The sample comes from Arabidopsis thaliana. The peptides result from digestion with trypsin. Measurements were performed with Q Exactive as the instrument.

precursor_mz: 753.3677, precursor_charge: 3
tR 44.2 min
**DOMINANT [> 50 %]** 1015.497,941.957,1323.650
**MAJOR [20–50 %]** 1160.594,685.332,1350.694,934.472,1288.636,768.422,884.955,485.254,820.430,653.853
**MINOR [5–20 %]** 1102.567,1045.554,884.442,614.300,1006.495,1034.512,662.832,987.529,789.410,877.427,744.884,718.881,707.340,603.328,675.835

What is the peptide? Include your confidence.
DLFDETTLYDKQWQAAWK - 0.99

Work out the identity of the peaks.
y16²⁺	1015.497
y15²⁺	941.957
y10	1323.650
y9	1160.594
y8	1045.554
y14²⁺	884.442
y16-H2O²⁺	1006.495
y6	789.410
y11²⁺	718.881
y5	603.328

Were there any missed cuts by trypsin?
Yes; the enzyme missed 1, after K11.

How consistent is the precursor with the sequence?
The theoretical m/z is 753.3637, which gives an error of +5.4 ppm.

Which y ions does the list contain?
y5, y6, y8, y9, y10, y11, y14, y15 and y16.

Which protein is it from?
Light-harvesting complex-like protein 3 isotype 2, chloroplastic (LIL3.2, Q6NKS4), residues 230 to 247; it is shared, with other genes numbering 1.